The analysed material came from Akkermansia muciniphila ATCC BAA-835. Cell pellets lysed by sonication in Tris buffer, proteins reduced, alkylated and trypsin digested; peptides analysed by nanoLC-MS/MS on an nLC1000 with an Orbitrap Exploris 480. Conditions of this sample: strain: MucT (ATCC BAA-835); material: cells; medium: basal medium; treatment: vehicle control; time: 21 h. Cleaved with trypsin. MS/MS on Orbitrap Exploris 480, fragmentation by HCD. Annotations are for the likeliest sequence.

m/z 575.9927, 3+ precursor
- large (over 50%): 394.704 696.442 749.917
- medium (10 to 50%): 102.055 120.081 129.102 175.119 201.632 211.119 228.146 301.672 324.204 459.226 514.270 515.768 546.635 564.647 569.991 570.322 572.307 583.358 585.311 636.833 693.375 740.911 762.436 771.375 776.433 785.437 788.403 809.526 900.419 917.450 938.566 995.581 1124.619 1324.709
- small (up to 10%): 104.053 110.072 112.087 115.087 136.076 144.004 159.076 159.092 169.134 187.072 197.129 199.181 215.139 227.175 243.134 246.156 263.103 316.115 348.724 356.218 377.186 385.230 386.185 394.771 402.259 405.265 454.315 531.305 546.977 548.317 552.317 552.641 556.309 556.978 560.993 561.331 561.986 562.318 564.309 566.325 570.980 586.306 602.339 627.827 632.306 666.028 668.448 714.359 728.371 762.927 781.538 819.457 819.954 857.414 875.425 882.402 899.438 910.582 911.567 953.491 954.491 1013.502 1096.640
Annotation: 175.119 = y(1) +R | 246.156 = y(2) +A | 402.259 = y(3) +R | 201.632 = y(3)^2+ | 531.305 = y(4) +E | 602.339 = y(5) +A | 301.672 = y(5)^2+ | 788.403 = y(7) +GE | 394.704 = y(7)^2+ | 917.450 = y(8) +E | 459.226 = y(8)^2+ | 515.768 = y(9)^2+ +I | 572.307 = y(10)^2+ +L | 636.833 = y(11)^2+ +E | 693.375 = y(12)^2+ +I | 749.917 = y(13)^2+ +L | 552.317 = y(14)^3+ +R | 228.146 = b(2) +AR | 454.315 = b(4) +LI | 583.358 = b(5) +E | 696.442 = b(6) +L | 348.724 = b(6)^2+ | 809.526 = b(7) +I | 405.265 = b(7)^2+ | 938.566 = b(8) +E | 995.581 = b(9) +G | 1324.709 = b(12) +EAE | 740.911 = b(13)^2+ +R | 776.433 = b(14)^2+ +A | 385.230 = y(3)-NH3 | 514.270 = y(4)-NH3 | 585.311 = y(5)-NH3 | 714.359 = y(6)-NH3 | 771.375 = y(7)-NH3 | 899.438 = y(8)-H2O | 900.419 = y(8)-NH3 | 1013.502 = y(9)-NH3 | 627.827 = y(11)-H2O^2+ | 819.457 = y(14)-NH3^2+ | 211.119 = b(2)-NH3 | 324.204 = b(3)-NH3 | 566.325 = b(5)-NH3 | 668.448 = a(6) | 569.991 = p-H2O^3+ | 570.322 = p-NH3^3+ | 159.076 = int(EG-CO) | 187.072 = int(EG) | 199.181 = int(LI-CO) | 215.139 = int(IE-CO) | 227.175 = int(LI) | 243.134 = int(IE) | 316.115 = int(EGE) | 356.218 = int(LIE) | 102.055 = imm E | 112.087 = imm R-NH3 | 819.954 = y(14)-NH3^2+ iso1
Peptide candidates:
1. ARLIELIEGEAERAR (prob. 99%)
Modifications: none | Chemical formula: C73H128N24O24 | Calculated mass: 1724.9533 Da | Bond coverage: 14 of 14 | Protein: Polyphosphate kinase (ppk, B2UQN5) | Location: 504-518 | Species: Akkermansia muciniphila | Observed mass: 1724.956 Da | Order not shown by the fragments: none